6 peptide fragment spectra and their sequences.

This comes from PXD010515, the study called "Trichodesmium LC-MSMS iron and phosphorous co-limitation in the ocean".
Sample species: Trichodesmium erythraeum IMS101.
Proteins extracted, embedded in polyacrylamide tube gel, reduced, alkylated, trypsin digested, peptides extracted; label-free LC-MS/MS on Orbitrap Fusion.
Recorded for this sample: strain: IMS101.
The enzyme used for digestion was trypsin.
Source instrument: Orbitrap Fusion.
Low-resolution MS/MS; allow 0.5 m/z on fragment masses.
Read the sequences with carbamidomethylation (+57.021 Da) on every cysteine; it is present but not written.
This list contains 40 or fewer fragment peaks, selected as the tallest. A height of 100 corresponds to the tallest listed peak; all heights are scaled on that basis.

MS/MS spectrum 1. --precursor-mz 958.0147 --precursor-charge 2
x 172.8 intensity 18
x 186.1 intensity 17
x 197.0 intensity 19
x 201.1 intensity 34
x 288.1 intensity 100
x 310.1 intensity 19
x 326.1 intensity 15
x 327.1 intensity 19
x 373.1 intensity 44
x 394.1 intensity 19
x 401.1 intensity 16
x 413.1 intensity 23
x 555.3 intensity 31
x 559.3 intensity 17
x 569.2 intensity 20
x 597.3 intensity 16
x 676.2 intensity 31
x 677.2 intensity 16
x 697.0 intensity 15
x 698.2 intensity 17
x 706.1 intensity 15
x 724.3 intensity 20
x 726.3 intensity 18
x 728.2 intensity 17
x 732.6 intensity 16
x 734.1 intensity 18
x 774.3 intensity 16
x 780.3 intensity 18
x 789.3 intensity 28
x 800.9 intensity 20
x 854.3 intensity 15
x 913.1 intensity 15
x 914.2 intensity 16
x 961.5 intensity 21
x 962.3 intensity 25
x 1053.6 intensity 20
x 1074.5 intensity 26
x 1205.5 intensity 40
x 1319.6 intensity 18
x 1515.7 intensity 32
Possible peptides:
1) TADIPVLMLTALGQTQDK - 99%
Formula: C83H143N21O28S
Fragment ions:
x 172.8 intensity 18 ion b2
x 186.1 intensity 17 ion unassigned
x 197.0 intensity 19 ion unassigned
x 201.1 intensity 34 ion unassigned
x 288.1 intensity 100 ion b3
x 310.1 intensity 19 ion unassigned
x 326.1 intensity 15 ion unassigned
x 327.1 intensity 19 ion unassigned
x 373.1 intensity 44 ion a4 or y3-NH3
x 394.1 intensity 19 ion unassigned
x 401.1 intensity 16 ion b4
x 413.1 intensity 23 ion unassigned
x 555.3 intensity 31 ion unassigned
x 559.3 intensity 17 ion unassigned
x 569.2 intensity 20 ion a6
x 597.3 intensity 16 ion b6
x 676.2 intensity 31 ion y6
x 677.2 intensity 16 ion y6 13C
x 697.0 intensity 15 ion unassigned
x 698.2 intensity 17 ion unassigned
x 706.1 intensity 15 ion unassigned
x 724.3 intensity 20 ion unassigned
x 726.3 intensity 18 ion unassigned
x 728.2 intensity 17 ion unassigned
x 732.6 intensity 16 ion unassigned
x 734.1 intensity 18 ion unassigned
x 774.3 intensity 16 ion unassigned
x 780.3 intensity 18 ion unassigned
x 789.3 intensity 28 ion y7
x 800.9 intensity 20 ion unassigned
x 854.3 intensity 15 ion unassigned
x 913.1 intensity 15 ion unassigned
x 914.2 intensity 16 ion unassigned
x 961.5 intensity 21 ion y9
x 962.3 intensity 25 ion unassigned
x 1053.6 intensity 20 ion unassigned
x 1074.5 intensity 26 ion y10
x 1205.5 intensity 40 ion y11
x 1319.6 intensity 18 ion unassigned
x 1515.7 intensity 32 ion unassigned

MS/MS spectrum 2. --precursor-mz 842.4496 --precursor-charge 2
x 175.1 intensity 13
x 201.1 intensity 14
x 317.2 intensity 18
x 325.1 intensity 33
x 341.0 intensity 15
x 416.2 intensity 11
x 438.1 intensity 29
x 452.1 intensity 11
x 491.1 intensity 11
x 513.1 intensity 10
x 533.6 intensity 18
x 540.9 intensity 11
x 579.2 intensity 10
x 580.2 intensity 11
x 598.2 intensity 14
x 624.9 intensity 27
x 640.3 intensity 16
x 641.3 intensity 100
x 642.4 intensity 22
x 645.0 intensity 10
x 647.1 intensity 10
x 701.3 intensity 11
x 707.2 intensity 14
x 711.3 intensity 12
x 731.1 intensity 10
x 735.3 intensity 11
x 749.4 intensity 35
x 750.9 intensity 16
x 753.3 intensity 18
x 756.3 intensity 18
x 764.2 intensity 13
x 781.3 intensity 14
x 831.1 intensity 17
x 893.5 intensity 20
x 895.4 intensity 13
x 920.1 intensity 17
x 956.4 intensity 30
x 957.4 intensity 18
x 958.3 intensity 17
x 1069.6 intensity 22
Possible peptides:
1) EVGSNQITVDPGAVIGK - 90%
Formula: C72H122N20O26
Fragment ions:
x 175.1 intensity 13 ion unassigned
x 201.1 intensity 14 ion a2
x 317.2 intensity 18 ion y3
x 325.1 intensity 33 ion unassigned
x 341.0 intensity 15 ion unassigned
x 416.2 intensity 11 ion y4
x 438.1 intensity 29 ion unassigned
x 452.1 intensity 11 ion unassigned
x 491.1 intensity 11 ion unassigned
x 513.1 intensity 10 ion unassigned
x 533.6 intensity 18 ion unassigned
x 540.9 intensity 11 ion unassigned
x 579.2 intensity 10 ion unassigned
x 580.2 intensity 11 ion unassigned
x 598.2 intensity 14 ion b6-NH3
x 624.9 intensity 27 ion unassigned
x 640.3 intensity 16 ion unassigned
x 641.3 intensity 100 ion y7
x 642.4 intensity 22 ion y7 13C
x 645.0 intensity 10 ion unassigned
x 647.1 intensity 10 ion unassigned
x 701.3 intensity 11 ion unassigned
x 707.2 intensity 14 ion unassigned
x 711.3 intensity 12 ion b7-NH3
x 731.1 intensity 10 ion unassigned
x 735.3 intensity 11 ion unassigned
x 749.4 intensity 35 ion unassigned
x 750.9 intensity 16 ion unassigned
x 753.3 intensity 18 ion unassigned
x 756.3 intensity 18 ion y8
x 764.2 intensity 13 ion unassigned
x 781.3 intensity 14 ion unassigned
x 831.1 intensity 17 ion unassigned
x 893.5 intensity 20 ion unassigned
x 895.4 intensity 13 ion unassigned
x 920.1 intensity 17 ion unassigned
x 956.4 intensity 30 ion y10
x 957.4 intensity 18 ion y10 13C
x 958.3 intensity 17 ion unassigned
x 1069.6 intensity 22 ion y11

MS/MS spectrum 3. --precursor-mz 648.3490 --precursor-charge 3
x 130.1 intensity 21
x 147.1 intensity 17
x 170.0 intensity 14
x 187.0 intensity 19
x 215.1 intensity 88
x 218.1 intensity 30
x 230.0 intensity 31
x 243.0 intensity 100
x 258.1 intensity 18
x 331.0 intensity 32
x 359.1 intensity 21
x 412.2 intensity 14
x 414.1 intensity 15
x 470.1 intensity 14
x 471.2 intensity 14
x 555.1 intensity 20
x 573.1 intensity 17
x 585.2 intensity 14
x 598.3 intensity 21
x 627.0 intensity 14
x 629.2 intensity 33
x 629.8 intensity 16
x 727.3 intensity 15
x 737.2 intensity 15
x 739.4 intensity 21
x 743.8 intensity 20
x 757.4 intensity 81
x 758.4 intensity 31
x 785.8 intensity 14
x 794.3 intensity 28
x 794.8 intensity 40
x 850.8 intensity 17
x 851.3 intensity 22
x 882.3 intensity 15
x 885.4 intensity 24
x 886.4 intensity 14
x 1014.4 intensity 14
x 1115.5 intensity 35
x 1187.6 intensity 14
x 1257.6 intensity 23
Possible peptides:
1) LEITNDAATEKPTEVIAK - 99%
Formula: C84H143N21O31
Fragment ions:
x 130.1 intensity 21 ion unassigned
x 147.1 intensity 17 ion y1
x 170.0 intensity 14 ion unassigned
x 187.0 intensity 19 ion unassigned
x 215.1 intensity 88 ion a2
x 218.1 intensity 30 ion y2
x 230.0 intensity 31 ion unassigned
x 243.0 intensity 100 ion b2
x 258.1 intensity 18 ion unassigned
x 331.0 intensity 32 ion y3
x 359.1 intensity 21 ion unassigned
x 412.2 intensity 14 ion y4-H2O
x 414.1 intensity 15 ion unassigned
x 470.1 intensity 14 ion unassigned
x 471.2 intensity 14 ion unassigned
x 555.1 intensity 20 ion unassigned
x 573.1 intensity 17 ion unassigned
x 585.2 intensity 14 ion unassigned
x 598.3 intensity 21 ion unassigned
x 627.0 intensity 14 ion unassigned
x 629.2 intensity 33 ion y12^2
x 629.8 intensity 16 ion unassigned
x 727.3 intensity 15 ion unassigned
x 737.2 intensity 15 ion unassigned
x 739.4 intensity 21 ion y7-H2O or b7-H2O
x 743.8 intensity 20 ion y14^2
x 757.4 intensity 81 ion y7
x 758.4 intensity 31 ion y7 13C
x 785.8 intensity 14 ion y15-NH3^2 or y15-H2O^2
x 794.3 intensity 28 ion unassigned
x 794.8 intensity 40 ion y15^2
x 850.8 intensity 17 ion unassigned
x 851.3 intensity 22 ion y16^2
x 882.3 intensity 15 ion unassigned
x 885.4 intensity 24 ion y8
x 886.4 intensity 14 ion y8 13C
x 1014.4 intensity 14 ion y9
x 1115.5 intensity 35 ion y10
x 1187.6 intensity 14 ion unassigned
x 1257.6 intensity 23 ion y12

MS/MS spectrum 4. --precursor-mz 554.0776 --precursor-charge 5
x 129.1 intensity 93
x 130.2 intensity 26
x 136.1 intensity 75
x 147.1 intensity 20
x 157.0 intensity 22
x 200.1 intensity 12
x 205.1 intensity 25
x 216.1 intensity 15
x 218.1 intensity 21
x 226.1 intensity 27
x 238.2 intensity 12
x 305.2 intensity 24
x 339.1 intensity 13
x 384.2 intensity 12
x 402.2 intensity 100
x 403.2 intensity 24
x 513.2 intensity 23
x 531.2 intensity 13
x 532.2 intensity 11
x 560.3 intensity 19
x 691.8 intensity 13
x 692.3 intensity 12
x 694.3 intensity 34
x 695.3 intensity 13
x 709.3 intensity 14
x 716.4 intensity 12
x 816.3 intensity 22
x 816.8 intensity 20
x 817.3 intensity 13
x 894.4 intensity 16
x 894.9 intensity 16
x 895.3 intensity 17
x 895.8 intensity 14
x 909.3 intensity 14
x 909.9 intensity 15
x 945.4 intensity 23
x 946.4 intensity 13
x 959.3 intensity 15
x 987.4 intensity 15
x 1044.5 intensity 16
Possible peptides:
1) GVSQSLGHHIANDTVRDWVYEPSAK - 99%
Formula: C121H184N36O39
Fragment ions:
x 129.1 intensity 93 ion a2 or y1-H2O
x 130.2 intensity 26 ion unassigned
x 136.1 intensity 75 ion imm(Y)
x 147.1 intensity 20 ion y1
x 157.0 intensity 22 ion b2
x 200.1 intensity 12 ion y2-H2O
x 205.1 intensity 25 ion unassigned
x 216.1 intensity 15 ion a3
x 218.1 intensity 21 ion y2
x 226.1 intensity 27 ion b3-H2O
x 238.2 intensity 12 ion unassigned
x 305.2 intensity 24 ion y3
x 339.1 intensity 13 ion unassigned
x 384.2 intensity 12 ion y4-H2O or b8^2
x 402.2 intensity 100 ion y4
x 403.2 intensity 24 ion y4 13C
x 513.2 intensity 23 ion y5-H2O
x 531.2 intensity 13 ion y5
x 532.2 intensity 11 ion unassigned
x 560.3 intensity 19 ion unassigned
x 691.8 intensity 13 ion b19^3
x 692.3 intensity 12 ion unassigned
x 694.3 intensity 34 ion y6
x 695.3 intensity 13 ion y6 13C
x 709.3 intensity 14 ion b14^2
x 716.4 intensity 12 ion unassigned
x 816.3 intensity 22 ion unassigned
x 816.8 intensity 20 ion unassigned
x 817.3 intensity 13 ion unassigned
x 894.4 intensity 16 ion b17^2
x 894.9 intensity 16 ion unassigned
x 895.3 intensity 17 ion unassigned
x 895.8 intensity 14 ion unassigned
x 909.3 intensity 14 ion unassigned
x 909.9 intensity 15 ion unassigned
x 945.4 intensity 23 ion unassigned
x 946.4 intensity 13 ion unassigned
x 959.3 intensity 15 ion unassigned
x 987.4 intensity 15 ion b18^2
x 1044.5 intensity 16 ion unassigned

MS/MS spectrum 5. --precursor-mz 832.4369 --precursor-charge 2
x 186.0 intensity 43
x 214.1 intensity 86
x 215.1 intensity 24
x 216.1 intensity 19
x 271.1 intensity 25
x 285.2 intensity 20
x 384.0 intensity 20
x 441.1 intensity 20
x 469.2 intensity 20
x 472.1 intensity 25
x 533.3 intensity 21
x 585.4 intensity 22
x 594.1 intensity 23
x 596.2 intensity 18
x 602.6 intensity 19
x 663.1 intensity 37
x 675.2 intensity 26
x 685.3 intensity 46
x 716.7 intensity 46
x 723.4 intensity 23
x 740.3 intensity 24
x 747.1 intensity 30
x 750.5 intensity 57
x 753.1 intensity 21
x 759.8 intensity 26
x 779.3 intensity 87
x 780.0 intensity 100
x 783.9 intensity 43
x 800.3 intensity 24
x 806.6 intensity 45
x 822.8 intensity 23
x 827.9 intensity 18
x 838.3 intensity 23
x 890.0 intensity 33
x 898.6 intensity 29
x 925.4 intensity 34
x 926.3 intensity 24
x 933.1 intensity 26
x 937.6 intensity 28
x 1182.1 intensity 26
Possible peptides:
1) NVGINLQSYQDVVSK - 90%
Formula: C72H118N20O25
Fragment ions:
x 186.0 intensity 43 ion a2
x 214.1 intensity 86 ion b2
x 215.1 intensity 24 ion unassigned
x 216.1 intensity 19 ion unassigned
x 271.1 intensity 25 ion b3
x 285.2 intensity 20 ion unassigned
x 384.0 intensity 20 ion b4
x 441.1 intensity 20 ion unassigned
x 469.2 intensity 20 ion unassigned
x 472.1 intensity 25 ion unassigned
x 533.3 intensity 21 ion unassigned
x 585.4 intensity 22 ion unassigned
x 594.1 intensity 23 ion b6-NH3
x 596.2 intensity 18 ion unassigned
x 602.6 intensity 19 ion unassigned
x 663.1 intensity 37 ion unassigned
x 675.2 intensity 26 ion y6
x 685.3 intensity 46 ion unassigned
x 716.7 intensity 46 ion unassigned
x 723.4 intensity 23 ion unassigned
x 740.3 intensity 24 ion unassigned
x 747.1 intensity 30 ion unassigned
x 750.5 intensity 57 ion unassigned
x 753.1 intensity 21 ion unassigned
x 759.8 intensity 26 ion unassigned
x 779.3 intensity 87 ion unassigned
x 780.0 intensity 100 ion unassigned
x 783.9 intensity 43 ion unassigned
x 800.3 intensity 24 ion unassigned
x 806.6 intensity 45 ion unassigned
x 822.8 intensity 23 ion unassigned
x 827.9 intensity 18 ion unassigned
x 838.3 intensity 23 ion y7
x 890.0 intensity 33 ion unassigned
x 898.6 intensity 29 ion unassigned
x 925.4 intensity 34 ion y8
x 926.3 intensity 24 ion y8 13C
x 933.1 intensity 26 ion unassigned
x 937.6 intensity 28 ion unassigned
x 1182.1 intensity 26 ion unassigned

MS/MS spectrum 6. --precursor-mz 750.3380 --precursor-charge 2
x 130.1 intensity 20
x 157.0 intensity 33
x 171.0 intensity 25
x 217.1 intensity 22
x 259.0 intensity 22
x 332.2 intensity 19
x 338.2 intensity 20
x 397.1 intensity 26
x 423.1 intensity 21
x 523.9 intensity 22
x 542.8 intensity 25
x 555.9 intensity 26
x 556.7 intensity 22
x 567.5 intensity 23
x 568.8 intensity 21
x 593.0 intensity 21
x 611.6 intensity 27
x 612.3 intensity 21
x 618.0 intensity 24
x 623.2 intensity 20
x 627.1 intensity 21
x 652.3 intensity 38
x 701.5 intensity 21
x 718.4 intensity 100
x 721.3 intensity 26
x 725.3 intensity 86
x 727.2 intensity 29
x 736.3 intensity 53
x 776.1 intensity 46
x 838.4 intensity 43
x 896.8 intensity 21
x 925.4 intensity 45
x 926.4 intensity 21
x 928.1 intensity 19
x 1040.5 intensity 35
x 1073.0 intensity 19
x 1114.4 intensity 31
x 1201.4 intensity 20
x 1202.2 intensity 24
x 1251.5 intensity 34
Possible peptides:
1) LANSGEEM(+15.99)NDYLK - 99%
Formula: C62H98N16O25S
Fragment ions:
x 130.1 intensity 20 ion y1-NH3
x 157.0 intensity 33 ion a2
x 171.0 intensity 25 ion unassigned
x 217.1 intensity 22 ion unassigned
x 259.0 intensity 22 ion unassigned
x 332.2 intensity 19 ion unassigned
x 338.2 intensity 20 ion unassigned
x 397.1 intensity 26 ion unassigned
x 423.1 intensity 21 ion y3
x 523.9 intensity 22 ion unassigned
x 542.8 intensity 25 ion unassigned
x 555.9 intensity 26 ion unassigned
x 556.7 intensity 22 ion unassigned
x 567.5 intensity 23 ion unassigned
x 568.8 intensity 21 ion unassigned
x 593.0 intensity 21 ion unassigned
x 611.6 intensity 27 ion unassigned
x 612.3 intensity 21 ion unassigned
x 618.0 intensity 24 ion unassigned
x 623.2 intensity 20 ion unassigned
x 627.1 intensity 21 ion unassigned
x 652.3 intensity 38 ion y5
x 701.5 intensity 21 ion b7
x 718.4 intensity 100 ion unassigned
x 721.3 intensity 26 ion unassigned
x 725.3 intensity 86 ion unassigned
x 727.2 intensity 29 ion unassigned
x 736.3 intensity 53 ion unassigned
x 776.1 intensity 46 ion unassigned
x 838.4 intensity 43 ion unassigned
x 896.8 intensity 21 ion unassigned
x 925.4 intensity 45 ion unassigned
x 926.4 intensity 21 ion unassigned
x 928.1 intensity 19 ion unassigned
x 1040.5 intensity 35 ion unassigned
x 1073.0 intensity 19 ion unassigned
x 1114.4 intensity 31 ion y9
x 1201.4 intensity 20 ion y10
x 1202.2 intensity 24 ion unassigned
x 1251.5 intensity 34 ion unassigned